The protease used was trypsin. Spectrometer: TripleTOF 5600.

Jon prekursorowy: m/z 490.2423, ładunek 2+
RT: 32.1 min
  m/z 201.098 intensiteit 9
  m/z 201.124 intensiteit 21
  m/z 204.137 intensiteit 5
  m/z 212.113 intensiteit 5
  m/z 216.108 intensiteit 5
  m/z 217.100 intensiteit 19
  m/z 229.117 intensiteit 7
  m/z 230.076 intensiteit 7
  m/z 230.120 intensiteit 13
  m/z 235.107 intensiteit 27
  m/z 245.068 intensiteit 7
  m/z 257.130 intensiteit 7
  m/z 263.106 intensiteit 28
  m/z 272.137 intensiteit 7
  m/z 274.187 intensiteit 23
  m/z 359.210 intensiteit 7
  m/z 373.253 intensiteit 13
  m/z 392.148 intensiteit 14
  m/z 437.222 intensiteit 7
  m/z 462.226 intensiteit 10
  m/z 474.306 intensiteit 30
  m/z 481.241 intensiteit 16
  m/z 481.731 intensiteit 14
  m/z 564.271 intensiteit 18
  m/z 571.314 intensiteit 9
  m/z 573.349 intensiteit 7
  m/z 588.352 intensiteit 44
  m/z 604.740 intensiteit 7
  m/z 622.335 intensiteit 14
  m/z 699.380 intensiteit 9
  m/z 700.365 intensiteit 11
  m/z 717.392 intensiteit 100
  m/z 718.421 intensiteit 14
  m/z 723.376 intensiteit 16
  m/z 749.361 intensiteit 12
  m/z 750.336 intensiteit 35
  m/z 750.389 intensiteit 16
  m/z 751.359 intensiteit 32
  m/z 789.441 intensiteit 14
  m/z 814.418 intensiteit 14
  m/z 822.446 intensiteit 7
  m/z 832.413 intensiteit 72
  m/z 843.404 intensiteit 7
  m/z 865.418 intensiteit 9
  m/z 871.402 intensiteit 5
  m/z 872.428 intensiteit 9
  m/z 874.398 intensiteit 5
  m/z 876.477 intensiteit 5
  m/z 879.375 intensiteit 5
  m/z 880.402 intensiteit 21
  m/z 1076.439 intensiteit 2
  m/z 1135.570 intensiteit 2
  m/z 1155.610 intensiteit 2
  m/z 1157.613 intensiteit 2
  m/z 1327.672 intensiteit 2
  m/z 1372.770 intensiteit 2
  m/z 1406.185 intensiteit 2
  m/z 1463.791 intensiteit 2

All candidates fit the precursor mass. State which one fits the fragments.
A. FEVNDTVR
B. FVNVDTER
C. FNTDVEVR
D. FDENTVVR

FDENTVVR, choice D.

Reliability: 0.90
Fragment annotation:
mz,ion
201.12,int TV
235.11,a2
263.11,b2
274.19,y2
373.25,y3
392.15,b3
474.31,y4
481.24,prec-H2O++
481.73,prec-NH3++
571.31,y5-NH3
588.35,y5
699.38,y6-H2O
700.37,y6-NH3
717.39,y6
814.42,y7-H2O
832.41,y7